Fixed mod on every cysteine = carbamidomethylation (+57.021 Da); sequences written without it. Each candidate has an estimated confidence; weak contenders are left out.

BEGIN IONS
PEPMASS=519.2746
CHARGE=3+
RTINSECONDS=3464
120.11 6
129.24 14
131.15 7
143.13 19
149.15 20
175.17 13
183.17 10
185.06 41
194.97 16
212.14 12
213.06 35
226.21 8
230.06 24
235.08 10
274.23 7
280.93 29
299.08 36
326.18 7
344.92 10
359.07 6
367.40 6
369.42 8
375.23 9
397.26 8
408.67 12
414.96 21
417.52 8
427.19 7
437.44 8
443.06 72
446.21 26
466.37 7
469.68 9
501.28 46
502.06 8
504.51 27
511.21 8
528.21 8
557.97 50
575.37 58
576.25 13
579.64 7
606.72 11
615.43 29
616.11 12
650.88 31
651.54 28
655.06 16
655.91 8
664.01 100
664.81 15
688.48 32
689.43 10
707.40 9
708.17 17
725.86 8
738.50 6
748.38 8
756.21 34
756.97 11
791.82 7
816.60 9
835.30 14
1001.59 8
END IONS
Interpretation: DNPDIANKIEASIR (prob. 99%)
Modifications: none; Molecular formula: C65H110N20O24; Calculated mass: 1554.8002 Da; Error: +1.1 ppm; Bond coverage: 10 of 13; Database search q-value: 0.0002; Protein: Protein RecA (recA, A0A1S1P431); Residues: 327-340; Taxon: Methylorubrum extorquens; Neutral mass: 1554.802 Da; Order not fixed by the main ion series: D1-N2, A6-N7, S12-I13
Assigned peaks:
175.17: y1
212.14: b2-H2O
213.06: b2-NH3
230.06: b2
299.08: a3
344.92: y6++
375.23: y3
408.67: y7++
443.06: y12+++
446.21: y4
501.28: y9++
557.97: y10++
575.37: y5
576.25: y5 iso1
615.43: y11++
655.06: y12-H2O++
664.01: y12++
688.48: y6
689.43: y6 iso1
816.60: y7
1001.59: y9

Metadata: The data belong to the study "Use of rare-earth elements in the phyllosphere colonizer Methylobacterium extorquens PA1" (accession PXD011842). The sample is from Methylorubrum extorquens PA1. Conditions of this sample: strain: PA1; material: bacterial cells. The protease here was trypsin. Fragmentation by HCD; spectra measured on Orbitrap Fusion. The fragment scans are low resolution (about ±0.5 m/z).